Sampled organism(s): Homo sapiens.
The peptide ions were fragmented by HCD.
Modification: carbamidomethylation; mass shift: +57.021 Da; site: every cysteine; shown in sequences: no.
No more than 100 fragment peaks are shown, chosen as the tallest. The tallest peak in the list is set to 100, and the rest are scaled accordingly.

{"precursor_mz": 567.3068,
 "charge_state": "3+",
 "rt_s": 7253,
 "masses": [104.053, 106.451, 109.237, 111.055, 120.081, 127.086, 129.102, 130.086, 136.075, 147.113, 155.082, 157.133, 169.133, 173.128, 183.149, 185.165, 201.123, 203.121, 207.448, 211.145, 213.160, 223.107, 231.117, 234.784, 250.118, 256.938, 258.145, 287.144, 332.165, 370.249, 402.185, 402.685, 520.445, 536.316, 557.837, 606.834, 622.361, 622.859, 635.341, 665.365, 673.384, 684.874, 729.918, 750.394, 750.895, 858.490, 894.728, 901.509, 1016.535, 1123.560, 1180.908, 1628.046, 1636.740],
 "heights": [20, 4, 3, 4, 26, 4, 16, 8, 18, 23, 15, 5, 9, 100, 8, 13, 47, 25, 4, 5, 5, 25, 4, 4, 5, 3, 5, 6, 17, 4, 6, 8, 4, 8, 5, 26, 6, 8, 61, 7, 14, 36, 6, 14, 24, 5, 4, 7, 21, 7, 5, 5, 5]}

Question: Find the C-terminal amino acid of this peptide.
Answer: Residue: lysine (K).

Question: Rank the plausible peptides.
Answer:
1. SLMVGPVDEVRELQK (very strong, 99%)

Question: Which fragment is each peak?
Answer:
y1: 147.113
y7: 901.509
y8: 1016.535
y10++: 606.834
y11++: 635.341
y12++: 684.874
y13++: 750.394
b2: 201.123
b3: 332.165
y1-H2O: 129.102
y1-NH3: 130.086
y2-NH3: 258.145
a2: 173.128
int(GP-CO): 127.086
int(GP): 155.082
int(MV-CO): 203.121
int(MV): 231.117
imm(M): 104.053
y13++ 13C: 750.895

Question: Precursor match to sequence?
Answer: The mass error is +0.7 ppm, as the calculated m/z is 567.3064.

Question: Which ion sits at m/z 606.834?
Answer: That peak, m/z 606.834, is y10++: the last 10 residues (PVDEVRELQK), charge 2+.

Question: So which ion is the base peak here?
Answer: Identity of m/z 173.128: a2 - the first 2 residues (SL), charge 1+, minus CO.

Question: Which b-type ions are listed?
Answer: b2 and b3.